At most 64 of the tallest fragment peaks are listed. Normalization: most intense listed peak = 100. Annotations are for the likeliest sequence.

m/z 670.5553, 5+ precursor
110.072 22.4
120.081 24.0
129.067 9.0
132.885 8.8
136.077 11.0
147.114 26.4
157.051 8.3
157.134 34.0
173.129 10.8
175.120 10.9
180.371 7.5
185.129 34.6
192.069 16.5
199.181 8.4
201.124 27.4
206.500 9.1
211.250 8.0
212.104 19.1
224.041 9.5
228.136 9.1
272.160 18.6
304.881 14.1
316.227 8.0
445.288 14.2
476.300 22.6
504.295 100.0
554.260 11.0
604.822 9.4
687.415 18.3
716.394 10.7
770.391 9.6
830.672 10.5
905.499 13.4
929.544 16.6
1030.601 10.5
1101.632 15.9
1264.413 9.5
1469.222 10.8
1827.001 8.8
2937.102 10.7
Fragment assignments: imm. H at 110.072, imm. Y at 136.077, y(1) at 175.120, internal LGG at 228.136, y(4) at 445.288, a(4) at 476.300, b(4) at 504.295, y(6) at 687.415, b(13)^2 at 770.391, y(18)^2 at 905.499, y(8) at 929.544, y(9) at 1030.601, y(10) at 1101.632
What it could be:
- RYALPNSEVMIHQPLGGAQGQATEIEIAAKR (prob. 90%)
PTMs: none
Theoretical neutral mass: 3347.7408 Da
Precursor mass error: -0.2 ppm
Bonds covered: 8 of 30
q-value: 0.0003
Protein: ATP-dependent Clp protease proteolytic subunit (clpP, P80244)
Species: Bacillus subtilis
Observed mass: 3347.740 Da

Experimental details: Taxon: Bacillus subtilis subsp. subtilis str. 168. Enzyme: trypsin. Acquired on Q Exactive.